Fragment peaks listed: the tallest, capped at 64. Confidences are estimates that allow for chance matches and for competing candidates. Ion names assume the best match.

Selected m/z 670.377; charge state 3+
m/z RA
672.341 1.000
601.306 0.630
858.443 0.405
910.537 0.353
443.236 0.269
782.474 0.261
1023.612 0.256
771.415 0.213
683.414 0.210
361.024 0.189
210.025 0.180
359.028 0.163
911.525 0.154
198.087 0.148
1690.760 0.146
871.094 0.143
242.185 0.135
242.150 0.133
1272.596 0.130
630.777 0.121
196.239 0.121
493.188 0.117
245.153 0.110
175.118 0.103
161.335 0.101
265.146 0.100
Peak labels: 175.12 [y1], 443.24 [y5], 601.31 [y7], 672.34 [y8], 771.42 [y9], 858.44 [y10], 242.19 [b2], 683.41 [b7], 782.47 [b8], 910.54 [b9], 1023.61 [b10], 242.15 [internal-QL]
Potential peptides:
1. KLAAELGVQLQSVAGTGPGGR | 0.99
Mods: none | Elemental formula: C86H149N27O28 | Cleavages seen: 11 of 20 | From protein: Acetyltransferase component of pyruvate dehydrogenase complex (CHLRE_09g386735v5, A0A2K3DCF4) | Observed mass: 2008.109 Da | Order taken from the database: K1-L2, A3-G7, G15-T16, G17-G20

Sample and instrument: Sample origin: Chlamydomonas reinhardtii. The digest was prepared with trypsin. MS instrument: Q Exactive.